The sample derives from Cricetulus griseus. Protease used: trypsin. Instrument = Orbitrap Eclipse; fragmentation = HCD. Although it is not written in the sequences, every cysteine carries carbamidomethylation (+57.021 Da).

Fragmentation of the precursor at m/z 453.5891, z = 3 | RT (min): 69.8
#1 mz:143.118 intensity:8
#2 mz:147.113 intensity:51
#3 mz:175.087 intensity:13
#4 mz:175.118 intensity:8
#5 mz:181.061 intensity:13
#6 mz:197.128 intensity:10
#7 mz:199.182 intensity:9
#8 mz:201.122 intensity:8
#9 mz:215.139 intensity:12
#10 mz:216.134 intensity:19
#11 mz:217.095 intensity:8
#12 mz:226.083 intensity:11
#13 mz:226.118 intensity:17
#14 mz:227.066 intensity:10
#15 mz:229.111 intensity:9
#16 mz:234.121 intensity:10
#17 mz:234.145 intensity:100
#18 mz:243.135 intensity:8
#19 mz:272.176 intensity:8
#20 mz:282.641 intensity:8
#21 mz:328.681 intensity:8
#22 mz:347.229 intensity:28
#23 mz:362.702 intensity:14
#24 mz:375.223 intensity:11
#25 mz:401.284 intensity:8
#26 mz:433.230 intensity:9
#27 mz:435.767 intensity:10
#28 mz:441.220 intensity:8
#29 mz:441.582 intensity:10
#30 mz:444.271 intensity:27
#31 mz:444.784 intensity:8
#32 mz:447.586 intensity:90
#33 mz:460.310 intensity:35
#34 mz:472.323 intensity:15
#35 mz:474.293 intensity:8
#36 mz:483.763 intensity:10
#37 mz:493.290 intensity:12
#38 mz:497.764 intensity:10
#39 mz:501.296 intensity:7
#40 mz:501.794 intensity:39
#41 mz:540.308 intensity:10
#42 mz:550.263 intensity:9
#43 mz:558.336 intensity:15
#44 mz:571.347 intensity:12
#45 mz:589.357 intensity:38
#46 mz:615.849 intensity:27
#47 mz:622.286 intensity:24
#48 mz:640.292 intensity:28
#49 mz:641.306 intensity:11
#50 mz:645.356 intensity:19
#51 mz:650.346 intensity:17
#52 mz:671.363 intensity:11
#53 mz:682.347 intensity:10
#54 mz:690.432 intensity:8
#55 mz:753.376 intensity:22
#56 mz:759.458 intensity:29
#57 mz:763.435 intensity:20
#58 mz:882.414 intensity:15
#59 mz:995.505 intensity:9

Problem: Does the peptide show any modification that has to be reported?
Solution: No, none.

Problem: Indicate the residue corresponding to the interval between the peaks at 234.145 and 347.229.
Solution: The step is 113.084; leucine or isoleucine (L/I) has residue mass 113.084 and matches it.

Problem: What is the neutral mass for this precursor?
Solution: Evaluating 3 × (m/z − 1.00728) gives 1357.745 Da.

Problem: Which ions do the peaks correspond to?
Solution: [(147.113, "y1+"), (201.122, "int(IS)"), (215.139, "int(LE-CO)"), (216.134, "y2-H2O+"), (226.083, "b2-H2O+"), (227.066, "b2-NH3+"), (234.145, "y2+"), (243.135, "int(LE)"), (347.229, "y3+"), (435.767, "y8-NH3++"), (441.220, "b8-H2O++"), (447.586, "precursor-H2O+++"), (460.310, "y4+"), (497.764, "b9-H2O++"), (501.794, "y9++"), (558.336, "y10++"), (571.347, "y5-H2O+"), (589.357, "y5+"), (615.849, "y11++"), (640.292, "b6-NH3+"), (753.376, "b7-NH3+"), (759.458, "y7+"), (882.414, "b8-NH3+"), (995.505, "b9-NH3+")]

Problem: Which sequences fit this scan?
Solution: QDLDKGLELISK (prob. 0.99)